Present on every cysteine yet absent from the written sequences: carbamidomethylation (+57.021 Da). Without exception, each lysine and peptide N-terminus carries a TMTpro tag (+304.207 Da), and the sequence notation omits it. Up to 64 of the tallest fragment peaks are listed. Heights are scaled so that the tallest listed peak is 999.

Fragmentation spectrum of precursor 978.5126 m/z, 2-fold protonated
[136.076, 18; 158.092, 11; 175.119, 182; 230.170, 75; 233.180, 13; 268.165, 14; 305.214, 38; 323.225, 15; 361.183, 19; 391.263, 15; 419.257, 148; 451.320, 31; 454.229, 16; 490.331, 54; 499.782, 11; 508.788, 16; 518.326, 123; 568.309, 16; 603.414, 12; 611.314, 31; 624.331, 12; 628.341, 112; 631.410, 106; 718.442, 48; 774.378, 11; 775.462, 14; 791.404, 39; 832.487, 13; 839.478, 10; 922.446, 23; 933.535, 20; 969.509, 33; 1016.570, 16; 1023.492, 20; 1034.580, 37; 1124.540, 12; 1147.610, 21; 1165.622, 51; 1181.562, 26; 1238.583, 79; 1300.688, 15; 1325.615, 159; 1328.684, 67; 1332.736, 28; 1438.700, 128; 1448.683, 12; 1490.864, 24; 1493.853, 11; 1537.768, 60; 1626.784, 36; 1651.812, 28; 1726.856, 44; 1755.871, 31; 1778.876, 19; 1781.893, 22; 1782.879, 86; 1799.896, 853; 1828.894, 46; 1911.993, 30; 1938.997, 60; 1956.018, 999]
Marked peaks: {"y1": 175.119, "y3": 361.183, "y6": 628.341, "y7": 791.404, "y8": 922.446, "y9": 1023.492, "y10": 1124.540, "y11": 1181.562, "y12": 1238.583, "y13": 1325.615, "y14": 1438.700, "y15": 1537.768, "b1": 419.257, "b2": 518.326, "b3": 631.410, "b4": 718.442, "b5": 775.462, "b6": 832.487, "b7": 933.535, "b8": 1034.580, "b9": 1165.622, "b10": 1328.684, "b15": 1781.893, "y1-17": 158.092, "y6-17": 611.314, "y7-17": 774.378, "b8-18": 1016.570, "b9-18": 1147.610, "a1": 391.263, "a2": 490.331, "a3": 603.414, "a10": 1300.688, "prec-18^2": 969.509, "prec": 1956.018, "internal-PGI": 268.165, "internal-PGIAD": 454.229, "Imm-Y": 136.076, "whole tag": 305.214}
Call: NVLSGGTTMYPGIADR
Posterior probability: 99%
PTMs: only the fixed ones; Formula: C78[13C]7H139N21[15N]2O27S; Precursor error: -0.0 ppm; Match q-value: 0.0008; Precursor neutral mass: 1955.011 Da; Termini: one end was not made by the enzyme; Residues whose order the peaks leave open: P11-I13, A14-D15

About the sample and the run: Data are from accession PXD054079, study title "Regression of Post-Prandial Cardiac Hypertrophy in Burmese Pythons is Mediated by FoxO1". The sample is from Python bivittatus. The sample: material: heart ventricle tissue; mixed: pooled feeding timepoints (TMT multiplex). Enzyme: trypsin. Which instrument? Q Exactive HF-X. Where isotope peaks gave a fragment's charge, it was converted to its singly charged m/z.